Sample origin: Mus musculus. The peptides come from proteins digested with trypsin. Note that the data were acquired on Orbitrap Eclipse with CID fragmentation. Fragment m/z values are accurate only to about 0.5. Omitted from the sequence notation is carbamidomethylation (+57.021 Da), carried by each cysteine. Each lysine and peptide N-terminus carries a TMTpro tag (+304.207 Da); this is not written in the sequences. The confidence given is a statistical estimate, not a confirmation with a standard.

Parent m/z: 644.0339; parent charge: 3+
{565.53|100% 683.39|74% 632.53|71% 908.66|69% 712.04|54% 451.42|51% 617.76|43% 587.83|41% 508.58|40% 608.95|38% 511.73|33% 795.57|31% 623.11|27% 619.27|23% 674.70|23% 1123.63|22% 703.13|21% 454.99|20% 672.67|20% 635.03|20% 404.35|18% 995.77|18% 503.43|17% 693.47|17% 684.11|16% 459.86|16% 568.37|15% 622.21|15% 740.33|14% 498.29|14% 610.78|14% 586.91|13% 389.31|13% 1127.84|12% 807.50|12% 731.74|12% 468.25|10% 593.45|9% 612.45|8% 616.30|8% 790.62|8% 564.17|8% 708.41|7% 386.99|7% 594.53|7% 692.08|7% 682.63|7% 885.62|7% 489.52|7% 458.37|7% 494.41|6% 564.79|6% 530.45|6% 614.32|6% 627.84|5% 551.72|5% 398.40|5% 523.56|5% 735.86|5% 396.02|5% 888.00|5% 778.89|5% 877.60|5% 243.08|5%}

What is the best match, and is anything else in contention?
{"FETLLSQNQGGK": 0.99}

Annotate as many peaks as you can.
y5 2+: 404.35
y1: 451.42
b5 2+: 454.99
y6 2+: 468.25
b6-H2O 2+: 489.52
b6 2+: 498.29
y2: 508.58
y7 2+: 511.73
y3: 565.53
y8 2+: 568.37
b8 2+: 619.27
b9-H2O 2+: 674.70
b3: 682.63
b9 2+: 683.39
y4: 693.47
b10-H2O 2+: 703.13
b10 2+: 712.04
b11-H2O 2+ or y11-NH3 2+: 731.74
y11 2+ or b11 2+: 740.33
y5-NH3: 790.62
b4: 795.57
y5: 807.50
b5: 908.66
b6: 995.77
b7: 1123.63

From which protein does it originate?
Glutathione S-transferase P 2 (Gstp2, P46425), residues 130 to 141 (shared; other genes: 1).